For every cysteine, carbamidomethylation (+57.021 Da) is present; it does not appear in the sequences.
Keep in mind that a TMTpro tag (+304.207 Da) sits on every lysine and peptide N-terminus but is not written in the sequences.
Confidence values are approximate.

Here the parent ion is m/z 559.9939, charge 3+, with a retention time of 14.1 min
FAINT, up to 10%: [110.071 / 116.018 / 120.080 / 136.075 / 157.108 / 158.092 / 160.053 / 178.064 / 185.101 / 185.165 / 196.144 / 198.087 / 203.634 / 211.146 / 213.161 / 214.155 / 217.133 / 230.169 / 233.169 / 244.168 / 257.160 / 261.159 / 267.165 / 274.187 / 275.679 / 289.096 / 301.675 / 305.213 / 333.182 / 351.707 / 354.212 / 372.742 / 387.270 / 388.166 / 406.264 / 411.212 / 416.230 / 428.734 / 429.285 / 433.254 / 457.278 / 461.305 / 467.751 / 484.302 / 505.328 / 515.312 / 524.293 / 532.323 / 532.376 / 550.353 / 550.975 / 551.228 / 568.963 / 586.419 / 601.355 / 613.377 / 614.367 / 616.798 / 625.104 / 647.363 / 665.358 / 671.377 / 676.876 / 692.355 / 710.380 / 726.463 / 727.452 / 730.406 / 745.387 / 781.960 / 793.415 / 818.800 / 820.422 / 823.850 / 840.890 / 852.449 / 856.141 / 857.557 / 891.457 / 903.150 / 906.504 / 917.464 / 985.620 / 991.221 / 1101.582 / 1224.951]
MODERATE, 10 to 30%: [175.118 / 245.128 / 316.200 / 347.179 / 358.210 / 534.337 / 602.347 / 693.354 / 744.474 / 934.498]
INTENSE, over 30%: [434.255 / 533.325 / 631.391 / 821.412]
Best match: EVCQLLPFLVR
Confidence: 99%
Modified residues: only the fixed ones
Formula: C71[13C]7H129N17[15N]2O19S
Calculated monoisotopic mass: 1676.9608 Da
Precursor error: -0.6 ppm
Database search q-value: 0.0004
Taxon: Homo sapiens
Measured neutral mass: 1676.960 Da
Residues whose order the peaks leave open: none
Annotated peaks:
631.391  y5+
821.412  b4+
434.255  b1+
533.325  b2+
744.474  y6+
693.354  b3+
245.128  PF internal
358.210  LPF internal
316.200  y5++
934.498  b5+
175.118  y1+
534.337  y4+
857.557  y7+
793.415  a4+
217.133  PF-CO internal
505.328  a2+
614.367  y5-NH3+
665.358  a3+
257.160  y2-NH3+
985.620  y8+
387.270  y3+
457.278  PFLV internal
289.096  CQ internal
906.504  a5+
406.264  a1+
120.080  imm. F
727.452  y6-NH3+
274.187  y2+
515.312  b2-H2O+
429.285  y7++
388.166  VCQ internal
305.213  whole tag
917.464  b5-NH3+
213.161  LV internal
185.165  LV-CO internal
372.742  y6++
211.146  LP internal
261.159  FL internal
157.108  y1-H2O+
158.092  y1-NH3+

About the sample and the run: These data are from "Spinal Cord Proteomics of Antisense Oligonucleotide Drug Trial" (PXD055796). The analysed material came from Homo sapiens. Sample details: run type: fraction series; material: spinal cord tissue; extract: high-pH reversed-phase peptide fraction; fraction: 28. Enzymatic digestion was performed using trypsin. Fragment spectra were generated by HCD and measured on Orbitrap Astral.